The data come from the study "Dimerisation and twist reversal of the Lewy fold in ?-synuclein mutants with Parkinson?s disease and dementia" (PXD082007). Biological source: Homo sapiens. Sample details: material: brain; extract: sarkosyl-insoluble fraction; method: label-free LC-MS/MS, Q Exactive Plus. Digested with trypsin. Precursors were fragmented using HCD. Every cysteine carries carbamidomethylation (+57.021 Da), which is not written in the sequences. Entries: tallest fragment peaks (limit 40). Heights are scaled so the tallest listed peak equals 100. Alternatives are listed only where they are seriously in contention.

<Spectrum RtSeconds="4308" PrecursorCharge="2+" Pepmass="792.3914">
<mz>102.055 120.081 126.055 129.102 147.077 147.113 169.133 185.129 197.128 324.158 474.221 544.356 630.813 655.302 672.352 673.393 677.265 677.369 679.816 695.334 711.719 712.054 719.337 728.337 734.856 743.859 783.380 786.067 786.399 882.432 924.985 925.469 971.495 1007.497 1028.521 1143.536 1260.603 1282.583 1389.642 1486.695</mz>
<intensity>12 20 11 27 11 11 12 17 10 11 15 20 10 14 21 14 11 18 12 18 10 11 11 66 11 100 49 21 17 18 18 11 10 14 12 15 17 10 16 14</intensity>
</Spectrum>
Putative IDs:
- PPEGSEANEELRQK | 90%
Modified residues: none
Formula: C65H106N20O26
Precursor error: +6.0 ppm
Cleavages seen: 7 of 13
From protein: Protein kinase C beta type (PRKCB, P05771)
Position in protein: 291-304
Protein's organism: Homo sapiens
Specificity: one end was not made by the enzyme
Annotation: 102.055 [immonium E], 129.102 [y1-18], 147.113 [y1], 324.158 [b3], 544.356 [y4], 630.813 [y11(2+)], 655.302 [b12(2+)], 673.393 [y5], 695.334 [y12(2+)], 719.337 [b13(2+)], 734.856 [y13-18(2+)], 743.859 [y13(2+)], 783.380 [p-18(2+)], 1260.603 [y11], 1389.642 [y12], 1486.695 [y13]